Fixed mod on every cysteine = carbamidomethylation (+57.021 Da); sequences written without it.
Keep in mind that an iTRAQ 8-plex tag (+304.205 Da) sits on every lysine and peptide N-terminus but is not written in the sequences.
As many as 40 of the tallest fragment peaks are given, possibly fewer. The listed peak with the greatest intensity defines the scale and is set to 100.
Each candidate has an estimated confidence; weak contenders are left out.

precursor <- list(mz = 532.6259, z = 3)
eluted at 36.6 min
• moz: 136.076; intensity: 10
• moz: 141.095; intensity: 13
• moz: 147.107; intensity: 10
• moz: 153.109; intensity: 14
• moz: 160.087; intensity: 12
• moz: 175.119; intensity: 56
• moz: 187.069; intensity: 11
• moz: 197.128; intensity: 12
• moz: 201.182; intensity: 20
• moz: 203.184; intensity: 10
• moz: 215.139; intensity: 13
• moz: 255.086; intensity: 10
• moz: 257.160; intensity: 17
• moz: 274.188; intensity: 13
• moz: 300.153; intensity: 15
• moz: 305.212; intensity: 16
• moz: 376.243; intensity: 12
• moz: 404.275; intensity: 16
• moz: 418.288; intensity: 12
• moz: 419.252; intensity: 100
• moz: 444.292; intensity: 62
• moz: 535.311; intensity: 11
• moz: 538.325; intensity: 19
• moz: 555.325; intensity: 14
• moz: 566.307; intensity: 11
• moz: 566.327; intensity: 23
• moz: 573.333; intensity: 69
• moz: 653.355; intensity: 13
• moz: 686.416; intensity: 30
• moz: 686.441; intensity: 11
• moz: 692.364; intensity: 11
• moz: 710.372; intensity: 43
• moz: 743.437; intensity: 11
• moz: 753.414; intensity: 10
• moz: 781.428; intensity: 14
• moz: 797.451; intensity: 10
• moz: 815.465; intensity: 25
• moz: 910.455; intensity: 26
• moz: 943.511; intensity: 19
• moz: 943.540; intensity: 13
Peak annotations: 175.119 [y(1) +R], 274.188 [y(2) +V], 444.292 [y(4) +GL], 573.333 [y(5) +E], 686.416 [y(6) +L], 815.465 [y(7) +E], 943.511 [y(9) +GA], 419.252 [b(1) +N], 566.327 [b(2) +F], 653.355 [b(3) +S], 710.372 [b(4) +G], 781.428 [b(5) +A], 910.455 [b(6) +E], 257.160 [y(2)-NH3], 555.325 [y(5)-H2O], 797.451 [y(7)-H2O], 692.364 [b(4)-H2O], 538.325 [a(2)], 753.414 [a(5)], 187.069 [internal EG], 300.153 [internal LEG], 305.212 [cleaved tag]
Candidate sequences:
  NFSGAELEGLVR - secure, 99%
Calculated monoisotopic mass: 1594.8622 Da | Precursor mass error: -3.9 ppm | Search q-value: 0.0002

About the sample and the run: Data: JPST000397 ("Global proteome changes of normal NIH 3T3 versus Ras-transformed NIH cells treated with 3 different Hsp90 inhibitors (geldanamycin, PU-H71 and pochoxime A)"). Sample species: Mus musculus. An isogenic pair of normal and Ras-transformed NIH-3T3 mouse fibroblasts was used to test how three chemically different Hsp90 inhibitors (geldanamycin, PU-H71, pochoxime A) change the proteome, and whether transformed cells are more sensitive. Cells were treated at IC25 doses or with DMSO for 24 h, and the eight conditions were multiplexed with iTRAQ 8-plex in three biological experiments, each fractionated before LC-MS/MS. Sample details: material: cultured fibroblast cells; time: 24 h treatment; medium: DMEM with 10% fetal bovine serum; mixed in run: normal NIH-3T3 and Ras-transformed NIH-3T3 cells treated with vehicle (DMSO), geldanamycin, PU-H71 or pochoxime A. Protein cleavage by trypsin. Acquisition instrument: TripleTOF 5600.